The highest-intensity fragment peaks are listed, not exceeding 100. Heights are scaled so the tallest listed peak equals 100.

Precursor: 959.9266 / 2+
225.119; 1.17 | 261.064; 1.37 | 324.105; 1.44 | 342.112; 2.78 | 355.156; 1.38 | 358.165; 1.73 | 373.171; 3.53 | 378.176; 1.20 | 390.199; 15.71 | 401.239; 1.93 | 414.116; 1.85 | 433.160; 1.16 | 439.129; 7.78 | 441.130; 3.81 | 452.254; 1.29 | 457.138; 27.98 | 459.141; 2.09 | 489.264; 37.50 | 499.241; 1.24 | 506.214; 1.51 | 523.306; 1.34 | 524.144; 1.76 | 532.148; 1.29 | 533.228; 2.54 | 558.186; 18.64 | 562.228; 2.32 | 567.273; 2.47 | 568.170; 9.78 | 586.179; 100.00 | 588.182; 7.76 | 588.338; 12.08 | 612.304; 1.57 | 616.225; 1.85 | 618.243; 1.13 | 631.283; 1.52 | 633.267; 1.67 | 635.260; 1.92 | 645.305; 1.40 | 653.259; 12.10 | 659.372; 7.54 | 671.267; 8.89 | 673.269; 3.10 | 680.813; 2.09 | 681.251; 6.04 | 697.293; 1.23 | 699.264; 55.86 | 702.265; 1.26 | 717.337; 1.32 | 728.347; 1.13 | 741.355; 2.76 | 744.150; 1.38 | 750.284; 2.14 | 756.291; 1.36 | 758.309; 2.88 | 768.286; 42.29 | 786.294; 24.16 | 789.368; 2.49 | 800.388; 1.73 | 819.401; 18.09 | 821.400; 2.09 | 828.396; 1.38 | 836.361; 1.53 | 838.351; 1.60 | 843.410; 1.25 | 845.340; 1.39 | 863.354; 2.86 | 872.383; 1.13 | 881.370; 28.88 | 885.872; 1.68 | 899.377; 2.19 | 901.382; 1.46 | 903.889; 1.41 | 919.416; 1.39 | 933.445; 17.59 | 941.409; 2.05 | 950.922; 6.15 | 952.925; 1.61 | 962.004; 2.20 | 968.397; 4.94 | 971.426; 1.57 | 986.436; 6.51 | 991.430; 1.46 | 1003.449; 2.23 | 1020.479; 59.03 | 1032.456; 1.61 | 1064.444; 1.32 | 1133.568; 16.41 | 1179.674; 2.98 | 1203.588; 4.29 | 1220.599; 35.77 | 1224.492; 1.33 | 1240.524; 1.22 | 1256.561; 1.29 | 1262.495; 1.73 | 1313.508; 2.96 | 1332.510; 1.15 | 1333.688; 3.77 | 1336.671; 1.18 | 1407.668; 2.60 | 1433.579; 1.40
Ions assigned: 586.179 (b5), 1020.479 (y9), 699.264 (b6), 768.286 (b7-H2O), 489.264 (y4), 1220.599 (y11), 881.370 (b8-H2O), 457.138 (b4), 786.294 (b7), 558.186 (a5), 819.401 (y7), 933.445 (y8), 1133.568 (y10), 390.199 (y3), 588.338 (y5), 568.170 (b5-H2O), 671.267 (a6), 439.129 (b4-H2O), 659.372 (y6), 950.922 (p-H2O++), 681.251 (b6-H2O), 968.397 (b9-H2O), 1203.588 (y11-NH3), 1333.688 (y12), 373.171 (y3-NH3), 1313.508 (b12-H2O), 342.112 (b3), 789.368 (y14++), 1003.449 (y9-NH3), 899.377 (b8), 401.239 (int. LSLS), 324.105 (b3-H2O)
Peptide matches:
#1 C(pyrocam)PTDELSLSNC(cam)AVVNEK [70%]
Measured neutral mass: 1917.839 Da

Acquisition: The sample was sourced from Mus musculus. Sample details: extract: BONCAT-labelled protein enrichment (DBCO beads). The sample was digested using trypsin. Instrument: timsTOF Pro.